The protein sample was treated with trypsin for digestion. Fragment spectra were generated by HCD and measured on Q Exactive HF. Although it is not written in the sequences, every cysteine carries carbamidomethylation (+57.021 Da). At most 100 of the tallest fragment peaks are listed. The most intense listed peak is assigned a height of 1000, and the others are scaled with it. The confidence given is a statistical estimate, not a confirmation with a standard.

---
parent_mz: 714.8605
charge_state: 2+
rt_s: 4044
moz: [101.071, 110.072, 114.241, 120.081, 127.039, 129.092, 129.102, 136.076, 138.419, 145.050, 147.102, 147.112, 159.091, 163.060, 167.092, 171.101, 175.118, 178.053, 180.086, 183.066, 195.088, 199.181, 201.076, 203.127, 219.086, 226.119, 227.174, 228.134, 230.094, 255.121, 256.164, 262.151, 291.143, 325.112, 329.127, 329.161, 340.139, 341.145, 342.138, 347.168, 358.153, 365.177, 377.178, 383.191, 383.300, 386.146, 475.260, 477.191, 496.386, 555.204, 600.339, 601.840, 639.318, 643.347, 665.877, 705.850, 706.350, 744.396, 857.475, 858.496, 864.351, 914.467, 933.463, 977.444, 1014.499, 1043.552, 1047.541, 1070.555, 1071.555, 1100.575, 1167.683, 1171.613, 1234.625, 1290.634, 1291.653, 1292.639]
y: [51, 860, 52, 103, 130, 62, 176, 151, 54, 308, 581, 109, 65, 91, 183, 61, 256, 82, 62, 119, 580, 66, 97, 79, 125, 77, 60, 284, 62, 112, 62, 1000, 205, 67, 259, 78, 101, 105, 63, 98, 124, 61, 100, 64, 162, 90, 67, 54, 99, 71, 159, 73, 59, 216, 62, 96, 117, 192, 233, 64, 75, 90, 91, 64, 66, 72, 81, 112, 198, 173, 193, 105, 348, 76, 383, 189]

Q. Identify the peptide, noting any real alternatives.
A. CPAGWITPAAGTAR
Chance of being right: 99%

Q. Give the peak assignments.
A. 329.127 -> b3 | 175.118 -> y1 | 857.475 -> y9 | 643.347 -> y7 | 744.396 -> y8 | 1100.575 -> y11 | 358.153 -> a4 | 706.350 -> parent-18(2+) 13C | 1171.613 -> y12 | 705.850 -> parent-18(2+) | 386.146 -> b4 | 1043.552 -> y10 | 475.260 -> y5 | 159.091 -> immonium W | 230.094 -> a2